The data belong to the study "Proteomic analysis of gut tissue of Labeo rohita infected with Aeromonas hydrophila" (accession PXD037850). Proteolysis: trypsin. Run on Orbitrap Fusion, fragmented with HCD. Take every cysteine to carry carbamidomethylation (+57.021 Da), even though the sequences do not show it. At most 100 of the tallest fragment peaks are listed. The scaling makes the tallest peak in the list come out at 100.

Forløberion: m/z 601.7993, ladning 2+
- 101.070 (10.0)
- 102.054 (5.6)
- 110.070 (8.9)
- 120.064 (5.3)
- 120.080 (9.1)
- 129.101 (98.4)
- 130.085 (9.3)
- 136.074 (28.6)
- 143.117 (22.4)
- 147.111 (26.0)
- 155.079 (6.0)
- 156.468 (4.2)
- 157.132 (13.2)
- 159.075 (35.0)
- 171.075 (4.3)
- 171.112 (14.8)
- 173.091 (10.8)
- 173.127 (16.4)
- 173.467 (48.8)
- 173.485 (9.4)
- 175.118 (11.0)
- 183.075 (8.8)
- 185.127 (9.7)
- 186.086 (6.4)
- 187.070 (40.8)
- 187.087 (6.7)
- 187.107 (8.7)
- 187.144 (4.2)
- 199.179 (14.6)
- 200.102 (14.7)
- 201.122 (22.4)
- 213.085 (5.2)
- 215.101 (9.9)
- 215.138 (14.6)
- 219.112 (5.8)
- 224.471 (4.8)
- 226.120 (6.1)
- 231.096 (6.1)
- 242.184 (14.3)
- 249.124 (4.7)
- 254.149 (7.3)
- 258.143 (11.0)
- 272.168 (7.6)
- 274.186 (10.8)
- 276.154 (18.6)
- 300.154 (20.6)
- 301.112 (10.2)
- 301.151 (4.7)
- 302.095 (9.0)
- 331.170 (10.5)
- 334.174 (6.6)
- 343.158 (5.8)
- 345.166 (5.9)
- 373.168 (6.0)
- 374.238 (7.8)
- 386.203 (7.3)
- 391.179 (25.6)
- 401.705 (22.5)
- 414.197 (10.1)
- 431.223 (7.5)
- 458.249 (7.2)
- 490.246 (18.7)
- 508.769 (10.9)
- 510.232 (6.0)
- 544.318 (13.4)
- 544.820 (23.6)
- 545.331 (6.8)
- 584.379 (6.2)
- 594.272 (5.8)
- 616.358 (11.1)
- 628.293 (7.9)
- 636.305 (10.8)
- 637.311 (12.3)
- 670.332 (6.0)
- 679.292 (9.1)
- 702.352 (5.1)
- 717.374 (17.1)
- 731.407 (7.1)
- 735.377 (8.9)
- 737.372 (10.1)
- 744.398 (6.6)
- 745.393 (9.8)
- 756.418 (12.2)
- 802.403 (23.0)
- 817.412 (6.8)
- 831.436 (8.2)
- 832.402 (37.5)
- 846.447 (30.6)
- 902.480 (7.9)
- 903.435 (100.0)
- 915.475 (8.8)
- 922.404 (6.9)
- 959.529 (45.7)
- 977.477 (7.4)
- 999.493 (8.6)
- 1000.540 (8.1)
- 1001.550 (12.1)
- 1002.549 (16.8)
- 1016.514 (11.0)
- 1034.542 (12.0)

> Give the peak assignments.
immonium E at 102.054; y1-H2O at 129.101; y1-NH3 at 130.085; y1 at 147.111; a2 at 159.075; b2 at 187.070; y2-H2O at 258.143; y2 at 276.154; b3 at 300.154; internal ADN at 301.112; internal DNI at 343.158; y3-H2O at 373.168; y3 at 391.179; internal IADN at 414.197; y4 at 490.246; y6 at 717.374; y7 at 832.402; y8 at 903.435; y9-NH3 at 999.493; y9 at 1016.514

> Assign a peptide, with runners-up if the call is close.
DAIADNIVDEK
ID confidence: 99%

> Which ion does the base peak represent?
mz=903.435; ion=y8; description=the last 8 residues (ADNIVDEK), charge 1+

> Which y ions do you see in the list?
y1, y2, y3, y4, y6, y7, y8 and y9.